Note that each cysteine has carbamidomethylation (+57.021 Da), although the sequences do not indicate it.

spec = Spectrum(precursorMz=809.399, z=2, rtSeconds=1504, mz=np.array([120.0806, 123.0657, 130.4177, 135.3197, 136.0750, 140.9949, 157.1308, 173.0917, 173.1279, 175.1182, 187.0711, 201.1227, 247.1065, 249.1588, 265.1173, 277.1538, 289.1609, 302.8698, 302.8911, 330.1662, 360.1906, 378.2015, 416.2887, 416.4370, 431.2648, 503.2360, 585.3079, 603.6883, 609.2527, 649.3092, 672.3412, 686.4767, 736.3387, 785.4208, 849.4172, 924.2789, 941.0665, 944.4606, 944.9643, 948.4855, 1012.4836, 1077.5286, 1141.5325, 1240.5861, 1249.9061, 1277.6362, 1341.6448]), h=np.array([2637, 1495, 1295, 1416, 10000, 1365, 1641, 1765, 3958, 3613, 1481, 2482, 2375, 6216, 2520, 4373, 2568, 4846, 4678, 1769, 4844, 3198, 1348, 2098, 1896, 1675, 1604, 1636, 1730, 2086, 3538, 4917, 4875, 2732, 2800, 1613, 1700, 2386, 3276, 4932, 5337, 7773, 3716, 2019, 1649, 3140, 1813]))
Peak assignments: no ion series assigned
Likeliest peptide: none found

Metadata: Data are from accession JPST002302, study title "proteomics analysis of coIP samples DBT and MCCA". Sample source (organism): Mus musculus. The sample: genotype: wild type; treatment: anti-MCCA antibody pull-down. Enzyme used for proteolysis: trypsin. Fragmentation by HCD; spectra measured on Q Exactive.